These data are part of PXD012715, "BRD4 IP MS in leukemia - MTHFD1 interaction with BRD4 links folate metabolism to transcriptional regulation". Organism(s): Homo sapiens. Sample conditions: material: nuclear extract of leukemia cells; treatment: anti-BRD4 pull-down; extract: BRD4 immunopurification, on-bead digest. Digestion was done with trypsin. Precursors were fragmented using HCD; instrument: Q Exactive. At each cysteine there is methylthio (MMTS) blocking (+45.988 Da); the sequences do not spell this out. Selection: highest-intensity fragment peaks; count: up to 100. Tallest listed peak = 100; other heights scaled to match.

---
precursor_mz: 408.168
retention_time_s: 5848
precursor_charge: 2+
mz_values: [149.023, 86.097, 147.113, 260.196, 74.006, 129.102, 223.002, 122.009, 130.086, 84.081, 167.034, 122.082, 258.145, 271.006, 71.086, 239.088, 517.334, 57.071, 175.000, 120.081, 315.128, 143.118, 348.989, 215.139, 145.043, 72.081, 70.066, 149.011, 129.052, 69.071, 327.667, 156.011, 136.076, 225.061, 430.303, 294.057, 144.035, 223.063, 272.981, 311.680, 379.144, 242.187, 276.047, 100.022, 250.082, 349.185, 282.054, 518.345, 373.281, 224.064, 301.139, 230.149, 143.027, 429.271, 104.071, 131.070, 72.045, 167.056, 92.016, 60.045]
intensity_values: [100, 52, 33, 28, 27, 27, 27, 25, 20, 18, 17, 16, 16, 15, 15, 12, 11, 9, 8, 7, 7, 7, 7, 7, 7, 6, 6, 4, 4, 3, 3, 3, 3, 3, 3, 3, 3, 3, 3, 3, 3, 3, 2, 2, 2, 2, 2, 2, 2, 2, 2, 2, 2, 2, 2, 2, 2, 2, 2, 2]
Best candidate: CCSGILK
Match confidence: 0.99
Also possible: none close
Mods: only the fixed ones; Molecular formula: C31H58N8O9S4; Source protein: Bromodomain-containing protein 4 (BRD4, O60885); Species: Homo sapiens
Ion assignments: {"S immonium": 60.05, "K-NH3 immonium": 84.08, "L/I immonium": 86.10, "a1": 122.01, "y1-H2O": 129.10, "y1-NH3": 130.09, "y1": 147.11, "y2-H2O": 242.19, "int(SGI)": 258.15, "y2": 260.20, "a2": 271.01, "int(CSG-H2O)": 276.05, "int(CSG)": 294.06, "y3": 373.28, "y4": 430.30, "y5": 517.33}